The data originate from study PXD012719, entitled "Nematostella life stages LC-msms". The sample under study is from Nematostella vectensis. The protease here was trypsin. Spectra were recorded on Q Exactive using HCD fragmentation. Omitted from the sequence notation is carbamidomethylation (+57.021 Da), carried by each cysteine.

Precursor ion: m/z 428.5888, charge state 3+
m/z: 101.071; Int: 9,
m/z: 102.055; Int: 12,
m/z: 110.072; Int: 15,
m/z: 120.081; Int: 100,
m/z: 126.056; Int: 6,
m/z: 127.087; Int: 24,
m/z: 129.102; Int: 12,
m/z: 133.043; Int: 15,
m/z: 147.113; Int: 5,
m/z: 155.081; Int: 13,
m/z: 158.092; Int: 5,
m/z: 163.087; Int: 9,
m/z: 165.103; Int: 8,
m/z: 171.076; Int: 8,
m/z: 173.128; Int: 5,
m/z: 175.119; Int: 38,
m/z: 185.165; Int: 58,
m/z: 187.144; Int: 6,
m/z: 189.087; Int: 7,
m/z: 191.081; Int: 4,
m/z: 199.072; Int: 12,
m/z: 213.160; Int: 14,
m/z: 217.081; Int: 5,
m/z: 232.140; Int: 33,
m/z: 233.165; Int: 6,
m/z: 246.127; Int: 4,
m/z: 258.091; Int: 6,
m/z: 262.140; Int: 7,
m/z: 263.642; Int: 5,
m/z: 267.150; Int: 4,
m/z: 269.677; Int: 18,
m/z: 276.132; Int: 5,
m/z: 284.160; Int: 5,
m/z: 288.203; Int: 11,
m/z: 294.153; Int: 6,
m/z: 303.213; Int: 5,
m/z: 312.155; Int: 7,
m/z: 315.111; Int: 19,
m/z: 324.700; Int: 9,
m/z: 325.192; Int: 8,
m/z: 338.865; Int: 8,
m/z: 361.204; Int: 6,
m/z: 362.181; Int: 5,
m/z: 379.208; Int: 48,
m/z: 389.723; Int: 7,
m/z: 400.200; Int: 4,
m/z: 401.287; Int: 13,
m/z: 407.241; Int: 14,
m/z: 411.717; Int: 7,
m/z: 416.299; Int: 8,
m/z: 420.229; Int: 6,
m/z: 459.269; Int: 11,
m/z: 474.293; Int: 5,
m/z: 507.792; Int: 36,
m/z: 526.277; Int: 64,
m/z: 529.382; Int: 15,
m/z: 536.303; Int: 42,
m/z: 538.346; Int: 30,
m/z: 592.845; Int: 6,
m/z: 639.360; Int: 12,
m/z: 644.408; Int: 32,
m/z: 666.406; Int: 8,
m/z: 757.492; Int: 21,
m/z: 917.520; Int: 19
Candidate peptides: {"VLGPCIDILKR": 0.99}
Molecular formula: C57H102N16O15S
Mass error: +1.1 ppm
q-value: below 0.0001
Protein: Cyclic nucleotide-binding domain-containing protein (NEMVEDRAFT_v1g83866, A7RJW7)
Residues: 352-362
Organism: Nematostella vectensis
Precursor neutral mass: 1282.745 Da
Order not shown by the fragments: none
Interpreted peaks:
m/z: 101.071; Int: 9 [n/a],
m/z: 102.055; Int: 12 [n/a],
m/z: 110.072; Int: 15 [n/a],
m/z: 120.081; Int: 100 [n/a],
m/z: 126.056; Int: 6 [n/a],
m/z: 127.087; Int: 24 [n/a],
m/z: 129.102; Int: 12 [n/a],
m/z: 133.043; Int: 15 [C(cam) immonium],
m/z: 147.113; Int: 5 [n/a],
m/z: 155.081; Int: 13 [n/a],
m/z: 158.092; Int: 5 [y1-NH3],
m/z: 163.087; Int: 9 [n/a],
m/z: 165.103; Int: 8 [n/a],
m/z: 171.076; Int: 8 [n/a],
m/z: 173.128; Int: 5 [n/a],
m/z: 175.119; Int: 38 [y1],
m/z: 185.165; Int: 58 [a2],
m/z: 187.144; Int: 6 [n/a],
m/z: 189.087; Int: 7 [n/a],
m/z: 191.081; Int: 4 [n/a],
m/z: 199.072; Int: 12 [n/a],
m/z: 213.160; Int: 14 [b2],
m/z: 217.081; Int: 5 [n/a],
m/z: 232.140; Int: 33 [n/a],
m/z: 233.165; Int: 6 [n/a],
m/z: 246.127; Int: 4 [n/a],
m/z: 258.091; Int: 6 [n/a],
m/z: 262.140; Int: 7 [n/a],
m/z: 263.642; Int: 5 [n/a],
m/z: 267.150; Int: 4 [n/a],
m/z: 269.677; Int: 18 [n/a],
m/z: 276.132; Int: 5 [n/a],
m/z: 284.160; Int: 5 [n/a],
m/z: 288.203; Int: 11 [n/a],
m/z: 294.153; Int: 6 [n/a],
m/z: 303.213; Int: 5 [y2],
m/z: 312.155; Int: 7 [n/a],
m/z: 315.111; Int: 19 [internal GPC],
m/z: 324.700; Int: 9 [n/a],
m/z: 325.192; Int: 8 [n/a],
m/z: 338.865; Int: 8 [y8^3],
m/z: 361.204; Int: 6 [n/a],
m/z: 362.181; Int: 5 [n/a],
m/z: 379.208; Int: 48 [n/a],
m/z: 389.723; Int: 7 [n/a],
m/z: 400.200; Int: 4 [n/a],
m/z: 401.287; Int: 13 [n/a],
m/z: 407.241; Int: 14 [n/a],
m/z: 411.717; Int: 7 [n/a],
m/z: 416.299; Int: 8 [y3],
m/z: 420.229; Int: 6 [n/a],
m/z: 459.269; Int: 11 [y7^2],
m/z: 474.293; Int: 5 [n/a],
m/z: 507.792; Int: 36 [y8^2],
m/z: 526.277; Int: 64 [n/a],
m/z: 529.382; Int: 15 [y4],
m/z: 536.303; Int: 42 [y9^2],
m/z: 538.346; Int: 30 [n/a],
m/z: 592.845; Int: 6 [y10^2],
m/z: 639.360; Int: 12 [n/a],
m/z: 644.408; Int: 32 [y5],
m/z: 666.406; Int: 8 [n/a],
m/z: 757.492; Int: 21 [y6],
m/z: 917.520; Int: 19 [y7]